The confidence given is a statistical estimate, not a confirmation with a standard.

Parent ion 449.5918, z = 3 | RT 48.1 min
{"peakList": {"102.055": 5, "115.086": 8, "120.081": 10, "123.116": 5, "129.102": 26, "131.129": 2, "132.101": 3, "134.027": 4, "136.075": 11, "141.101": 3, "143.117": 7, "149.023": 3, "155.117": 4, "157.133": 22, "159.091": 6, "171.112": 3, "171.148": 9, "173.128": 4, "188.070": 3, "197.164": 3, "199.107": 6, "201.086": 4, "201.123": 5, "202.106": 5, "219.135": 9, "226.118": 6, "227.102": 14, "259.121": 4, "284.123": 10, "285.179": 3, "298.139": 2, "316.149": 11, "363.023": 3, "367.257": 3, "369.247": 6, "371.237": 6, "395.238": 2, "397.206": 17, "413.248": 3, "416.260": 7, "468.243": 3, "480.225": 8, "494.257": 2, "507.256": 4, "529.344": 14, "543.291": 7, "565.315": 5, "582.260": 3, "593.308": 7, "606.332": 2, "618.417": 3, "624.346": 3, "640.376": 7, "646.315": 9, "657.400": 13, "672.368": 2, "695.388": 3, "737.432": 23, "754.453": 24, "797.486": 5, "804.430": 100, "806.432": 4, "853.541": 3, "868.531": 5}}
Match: KYMGIPQIRQL
Confidence: almost certain, 99%
Mods: none; Elemental formula: C61H103N17O15S; Precursor error: -0.3 ppm; Intensity explained: 23%; Backbone bonds with an ion: 6 of 10; Protein match: Vacuolar protein sorting-associated protein 53 homolog (VPS53, Q5VIR6)
Fragment matches: y1 = 132.101, Y immonium = 136.075, y3 = 416.260, b4 = 480.225, y4 = 529.344, a5 = 565.315, b5 = 593.308, y5-NH3 = 640.376, y5 = 657.400, y6-NH3 = 737.432, y6 = 754.453

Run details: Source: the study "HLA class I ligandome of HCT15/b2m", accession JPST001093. The sample material stems from Homo sapiens. Sample preparation did not include digestion with a protease. Measured on Q Exactive.